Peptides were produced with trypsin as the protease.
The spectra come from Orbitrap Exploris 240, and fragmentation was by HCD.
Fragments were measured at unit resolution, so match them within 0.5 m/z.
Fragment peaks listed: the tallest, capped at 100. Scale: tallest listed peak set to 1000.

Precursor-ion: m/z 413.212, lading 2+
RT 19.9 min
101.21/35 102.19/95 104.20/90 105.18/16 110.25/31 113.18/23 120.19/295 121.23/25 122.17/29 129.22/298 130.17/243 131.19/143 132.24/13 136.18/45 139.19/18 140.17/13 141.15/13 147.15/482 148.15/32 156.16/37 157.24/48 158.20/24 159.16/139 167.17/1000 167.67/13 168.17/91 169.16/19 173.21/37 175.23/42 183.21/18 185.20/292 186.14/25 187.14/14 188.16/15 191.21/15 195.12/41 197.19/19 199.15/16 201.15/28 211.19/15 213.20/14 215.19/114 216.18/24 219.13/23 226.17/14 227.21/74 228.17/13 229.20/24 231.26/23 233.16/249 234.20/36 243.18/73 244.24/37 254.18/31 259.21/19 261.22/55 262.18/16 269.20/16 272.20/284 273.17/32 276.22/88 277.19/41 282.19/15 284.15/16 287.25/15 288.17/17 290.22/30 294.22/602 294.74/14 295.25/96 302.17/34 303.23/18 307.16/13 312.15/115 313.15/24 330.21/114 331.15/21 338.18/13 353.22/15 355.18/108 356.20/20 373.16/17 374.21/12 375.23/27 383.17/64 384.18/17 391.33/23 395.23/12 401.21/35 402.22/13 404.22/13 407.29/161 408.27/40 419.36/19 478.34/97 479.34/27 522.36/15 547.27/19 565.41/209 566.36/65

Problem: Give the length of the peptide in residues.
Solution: Residues: 7.

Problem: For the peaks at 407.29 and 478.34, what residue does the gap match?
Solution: A gap of 71.05 fits alanine (A), residue mass 71.04.

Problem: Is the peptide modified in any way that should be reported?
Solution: No modification to report.

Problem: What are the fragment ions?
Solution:
* 147.15 = y1
* 294.22 = y2
* 407.29 = y3
* 478.34 = y4
* 565.41 = y5
* 261.22 = b2
* 129.22 = y1-H2O
* 276.22 = y2-H2O
* 243.18 = b2-H2O
* 330.21 = b3-H2O
* 401.21 = b4-H2O
* 102.19 = a1
* 233.16 = a2
* 104.20 = Imm-M
* 120.19 = Imm-F
* 402.22 = b4-H2O isotope
* 408.27 = y3 isotope
* 479.34 = y4 isotope
* 566.36 = y5 isotope

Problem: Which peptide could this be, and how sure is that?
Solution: EMSALFK 99%

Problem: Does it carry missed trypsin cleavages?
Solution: None present.

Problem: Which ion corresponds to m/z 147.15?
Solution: That peak, m/z 147.15, is y1: the last residue (K), charge 1+.